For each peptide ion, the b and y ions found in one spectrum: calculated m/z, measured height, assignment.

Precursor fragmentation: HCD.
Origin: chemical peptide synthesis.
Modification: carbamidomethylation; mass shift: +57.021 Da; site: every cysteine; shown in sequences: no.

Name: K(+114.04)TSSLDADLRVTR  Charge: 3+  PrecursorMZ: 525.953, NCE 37
175.119 120 y1
276.167 20 y2
322.714 999 y5^2
344.193 20 b2
375.235 60 y3
380.227 20 y6^2
415.746 360 y7^2
431.225 10 b3
473.259 50 y8^2
529.801 60 y9^2
573.317 160 y10^2
616.833 929 y11^2
644.420 50 y5
650.846 10 b11^2
667.357 649 y12^2
830.484 10 y7
945.511 20 y8

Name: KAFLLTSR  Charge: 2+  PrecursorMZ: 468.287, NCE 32
175.119 108 y1
200.139 120 b2
262.151 36 y2
347.208 60 b3
363.199 181 y3
476.283 421 y4
573.376 24 b5
589.367 409 y5
736.435 987 y6
807.472 999 y7

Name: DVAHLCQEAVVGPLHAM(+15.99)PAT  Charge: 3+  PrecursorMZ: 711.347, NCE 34
120.066 320 y1
191.103 40 y2
212.103 30 b4^2
215.103 240 b2
286.140 70 b3
288.155 579 y3
348.660 30 b6^2
412.690 220 b7^2
423.199 519 b4
435.191 60 y4
477.211 939 b8^2
512.729 519 b9^2
536.283 470 b5
562.264 40 b10^2
611.798 30 b11^2
643.287 110 y6
696.313 370 b6
813.906 110 b15^2
824.372 330 b7
849.425 140 b16^2
853.424 190 y8
910.445 350 y9
922.943 120 b17^2
923.951 100 y17^2
953.415 490 b8
1009.514 190 y10
1024.452 999 b9
1108.582 70 y11
1123.520 360 b10
1222.589 70 b11

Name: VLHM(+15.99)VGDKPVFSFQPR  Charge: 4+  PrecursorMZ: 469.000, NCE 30
136.589 60 y2^2
175.119 270 y1
213.160 20 b2
272.172 999 y2
274.153 60 y4^2
350.219 180 b3
384.689 10 b7^2
400.230 569 y3
448.737 40 b8^2
489.264 30 y8^2
497.254 240 b4
546.797 230 b10^2
547.299 669 y4
554.280 80 y14^3
591.975 60 y15^3
596.323 150 b5
620.331 80 b11^2
634.331 609 y5
639.336 50 y11^2
653.344 20 b6
663.847 110 b12^2
688.870 40 y12^2
737.382 20 b13^2
762.387 80 y13^2
768.371 150 b7
781.399 190 y6
880.468 50 y7
896.466 50 b8
977.520 120 y8